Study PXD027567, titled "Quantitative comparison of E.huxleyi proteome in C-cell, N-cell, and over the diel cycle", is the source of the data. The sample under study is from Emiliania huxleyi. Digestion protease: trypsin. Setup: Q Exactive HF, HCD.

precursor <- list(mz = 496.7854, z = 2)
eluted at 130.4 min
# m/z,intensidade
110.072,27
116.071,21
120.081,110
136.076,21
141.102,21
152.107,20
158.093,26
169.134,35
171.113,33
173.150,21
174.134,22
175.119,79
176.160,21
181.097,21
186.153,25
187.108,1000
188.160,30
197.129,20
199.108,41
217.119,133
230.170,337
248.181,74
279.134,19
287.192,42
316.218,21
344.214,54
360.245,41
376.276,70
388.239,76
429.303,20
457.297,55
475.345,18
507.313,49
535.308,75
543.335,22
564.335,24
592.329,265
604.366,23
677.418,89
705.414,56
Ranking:
- (tmt)-GTFGLTPA: 98%
Modified residues: a TMT 6/10/11-plex tag on the N-terminus | Precursor error: +2.1 ppm | Bonds covered: 6 of 7 | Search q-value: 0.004 | Observed mass: 991.556 Da
Peaks accounted for:
120.08 immonium F
171.11 internal GL
181.10 internal TP-H2O
187.11 y2
199.11 internal TP
230.17 cleaved tag
287.19 b1
360.25 a2
388.24 b2
507.31 a3
535.31 b3
564.34 a4
592.33 b4
677.42 a5
705.41 b5